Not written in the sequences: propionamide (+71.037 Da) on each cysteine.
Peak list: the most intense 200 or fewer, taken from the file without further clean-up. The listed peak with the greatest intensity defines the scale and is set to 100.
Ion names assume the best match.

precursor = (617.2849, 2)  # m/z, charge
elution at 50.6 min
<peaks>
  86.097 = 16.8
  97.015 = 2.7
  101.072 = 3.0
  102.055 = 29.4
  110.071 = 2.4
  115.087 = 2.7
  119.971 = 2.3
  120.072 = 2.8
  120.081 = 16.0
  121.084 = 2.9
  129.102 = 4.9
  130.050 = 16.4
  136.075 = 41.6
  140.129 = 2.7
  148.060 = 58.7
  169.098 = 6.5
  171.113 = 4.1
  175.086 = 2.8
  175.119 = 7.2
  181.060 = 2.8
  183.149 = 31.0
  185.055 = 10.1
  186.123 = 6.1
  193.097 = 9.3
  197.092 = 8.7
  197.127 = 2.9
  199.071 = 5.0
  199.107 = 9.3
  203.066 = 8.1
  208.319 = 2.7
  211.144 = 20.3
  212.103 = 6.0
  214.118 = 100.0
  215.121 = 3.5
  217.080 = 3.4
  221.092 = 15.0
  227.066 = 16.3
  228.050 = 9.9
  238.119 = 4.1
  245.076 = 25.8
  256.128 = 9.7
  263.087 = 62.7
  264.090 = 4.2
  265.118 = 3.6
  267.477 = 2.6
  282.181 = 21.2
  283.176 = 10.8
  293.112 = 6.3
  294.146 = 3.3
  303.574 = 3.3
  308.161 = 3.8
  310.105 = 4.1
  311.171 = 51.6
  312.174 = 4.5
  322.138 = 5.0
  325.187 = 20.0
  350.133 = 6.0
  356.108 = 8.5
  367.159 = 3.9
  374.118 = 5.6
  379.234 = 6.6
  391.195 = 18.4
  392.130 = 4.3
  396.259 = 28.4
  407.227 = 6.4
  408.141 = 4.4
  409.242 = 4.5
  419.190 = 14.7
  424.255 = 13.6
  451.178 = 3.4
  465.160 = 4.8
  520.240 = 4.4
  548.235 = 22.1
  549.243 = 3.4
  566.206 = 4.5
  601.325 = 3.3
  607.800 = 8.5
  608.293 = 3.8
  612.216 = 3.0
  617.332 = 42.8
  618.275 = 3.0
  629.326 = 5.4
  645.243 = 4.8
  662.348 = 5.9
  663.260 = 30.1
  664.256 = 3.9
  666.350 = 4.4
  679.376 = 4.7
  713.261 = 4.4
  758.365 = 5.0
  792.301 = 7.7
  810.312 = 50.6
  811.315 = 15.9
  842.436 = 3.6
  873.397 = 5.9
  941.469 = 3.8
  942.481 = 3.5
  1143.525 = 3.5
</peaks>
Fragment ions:
148.060	y1
263.087	y2
392.130	y3
612.216	y5
713.261	y6
810.312	y7
214.118	b2
311.171	b3
424.255	b4
679.376	b7
842.436	b8
130.050	y1-H2O
245.076	y2-H2O
374.118	y3-H2O
792.301	y7-H2O
197.092	b2-NH3
294.146	b3-NH3
407.227	b4-NH3
662.348	b7-NH3
186.123	a2
283.176	a3
396.259	a4
171.113	PT-CO internal
183.149	PL-CO internal
193.097	GY-CO internal
199.107	PT internal
211.144	PL internal
212.103	NP internal
221.092	GY internal
238.119	PTG-H2O internal
256.128	PTG internal
265.118	YE-CO internal
293.112	YE internal
322.138	TGY internal
325.187	NPL internal
350.133	GYE internal
408.141	YED internal
409.242	PLPT internal
419.190	PTGY internal
465.160	GYED internal
548.235	PTGYE internal
629.326	PLPTGY internal
663.260	PTGYED internal
86.097	Imm-L/I
102.055	Imm-E
136.075	Imm-Y
215.121	b2 13C
264.090	y2 13C
312.174	b3 13C
549.243	PTGYE internal 13C
811.315	y7 13C
Assignment: VNPLPTGYEDE (99%)
Chemical formula: C54H80N12O21; Calculated mass: 1232.5561 Da; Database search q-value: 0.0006; Species: Bos taurus; Observed mass: 1232.555 Da

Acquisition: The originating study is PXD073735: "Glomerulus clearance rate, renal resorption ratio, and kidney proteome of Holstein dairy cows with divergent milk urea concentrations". Source species: Bos taurus. Sample details: strain: German Holstein; material: kidney cortex and medulla; medium: total mixed ration, 15% crude protein. Proteolytic enzyme: trypsin. The data come from Q Exactive HF.